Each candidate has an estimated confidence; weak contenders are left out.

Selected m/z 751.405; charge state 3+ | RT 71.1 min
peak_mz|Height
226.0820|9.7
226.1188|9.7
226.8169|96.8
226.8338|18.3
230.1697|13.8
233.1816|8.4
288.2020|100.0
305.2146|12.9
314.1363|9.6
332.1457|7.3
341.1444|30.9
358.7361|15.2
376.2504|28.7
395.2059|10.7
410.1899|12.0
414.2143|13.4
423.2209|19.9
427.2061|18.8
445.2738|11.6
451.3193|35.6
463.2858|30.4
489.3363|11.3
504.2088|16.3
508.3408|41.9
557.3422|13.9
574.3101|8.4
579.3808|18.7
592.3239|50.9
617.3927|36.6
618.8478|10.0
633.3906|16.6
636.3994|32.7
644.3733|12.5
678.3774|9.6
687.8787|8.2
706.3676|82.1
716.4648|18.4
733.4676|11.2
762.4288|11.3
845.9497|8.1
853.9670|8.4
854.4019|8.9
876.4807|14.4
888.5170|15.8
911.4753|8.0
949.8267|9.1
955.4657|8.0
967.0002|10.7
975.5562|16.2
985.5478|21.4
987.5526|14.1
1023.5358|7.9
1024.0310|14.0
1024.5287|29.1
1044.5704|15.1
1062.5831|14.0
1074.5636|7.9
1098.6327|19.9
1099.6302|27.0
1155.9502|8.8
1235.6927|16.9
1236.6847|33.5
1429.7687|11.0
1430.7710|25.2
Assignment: (+304.21)-ALQVGDSSYYDLGAGK(+304.21) - high, 99%
Mods: a TMTpro tag on the N-terminus and a TMTpro tag on K16 | Molecular formula: C88[13C]14H160N20[15N]4O32 | Explained intensity: 23% | Species: Bdellovibrio bacteriovorus | Neutral mass: 2251.193 Da | Order not fixed by the main ion series: G5-D6, Y9-L12
Annotated peaks: 508.3408 is y2+, 617.3927 is b3+, 451.3193 is y1+, 636.3994 is y4+, 376.2504 is b1+, 579.3808 is y3+, 716.4648 is b4+, 975.5562 is b7+, 888.5170 is b6+, 1044.5704 is b8-H2O+, 1062.5831 is b8+, 305.2146 is intact tag, 489.3363 is b2+
Probably mixed in: (+304.21)-ASENM(+15.99)TPQDYIGHHLNNLQLDLR, 4+, precursor 750.63. Ions: 288.2020 is y2+, 463.2858 is b2+, 592.3239 is b3+, 644.3733 is y5+, 706.3676 is b4+, 985.5478 is y8+, 1098.6327 is y9+, 1235.6927 is y10+, 1429.7687 is y12+

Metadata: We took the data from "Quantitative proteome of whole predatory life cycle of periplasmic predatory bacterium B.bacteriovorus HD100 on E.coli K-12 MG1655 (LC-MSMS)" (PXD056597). Source species: Bdellovibrio bacteriovorus HD100. Conditions of this sample: strain: HD100 and K-12 MG1655; material: cell pellet; genotype: wild type; medium: Ca/HEPES buffer. Digestion was done with trypsin. MS/MS acquired on Orbitrap Fusion Lumos.